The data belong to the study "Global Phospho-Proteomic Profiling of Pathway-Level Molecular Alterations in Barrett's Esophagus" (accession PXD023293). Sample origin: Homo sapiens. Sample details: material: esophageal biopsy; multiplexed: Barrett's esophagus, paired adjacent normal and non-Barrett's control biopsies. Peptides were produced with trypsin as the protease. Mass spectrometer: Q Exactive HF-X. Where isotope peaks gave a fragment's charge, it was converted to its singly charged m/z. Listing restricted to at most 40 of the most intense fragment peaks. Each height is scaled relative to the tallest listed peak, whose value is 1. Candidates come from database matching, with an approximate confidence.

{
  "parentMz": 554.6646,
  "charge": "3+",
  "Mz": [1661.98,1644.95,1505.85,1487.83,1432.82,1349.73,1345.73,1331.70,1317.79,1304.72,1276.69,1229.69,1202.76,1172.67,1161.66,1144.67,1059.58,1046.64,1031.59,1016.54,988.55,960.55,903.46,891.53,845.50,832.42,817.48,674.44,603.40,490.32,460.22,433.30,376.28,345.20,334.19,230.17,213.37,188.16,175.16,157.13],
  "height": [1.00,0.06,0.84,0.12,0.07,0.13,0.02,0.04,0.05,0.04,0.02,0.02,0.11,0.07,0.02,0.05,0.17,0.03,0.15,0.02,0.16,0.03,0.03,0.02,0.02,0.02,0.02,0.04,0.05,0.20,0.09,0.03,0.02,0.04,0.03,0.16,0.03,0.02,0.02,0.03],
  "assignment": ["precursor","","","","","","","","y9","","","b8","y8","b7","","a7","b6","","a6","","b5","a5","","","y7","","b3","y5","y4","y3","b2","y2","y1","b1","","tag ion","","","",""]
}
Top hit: [TMT6plex]-DDK[TMT6plex]GNAIGGK[TMT6plex] (0.99)
Modified residues: a TMT 6/10/11-plex tag on the N-terminus, a TMT 6/10/11-plex tag on K3 and a TMT 6/10/11-plex tag on K10
Formula: C63[13C]12H127N16[15N]3O22
Monoisotopic mass: 1660.9717 Da
Intensity explained: 61%
Backbone bonds with an ion: 8 of 9
Observed mass: 1660.972 Da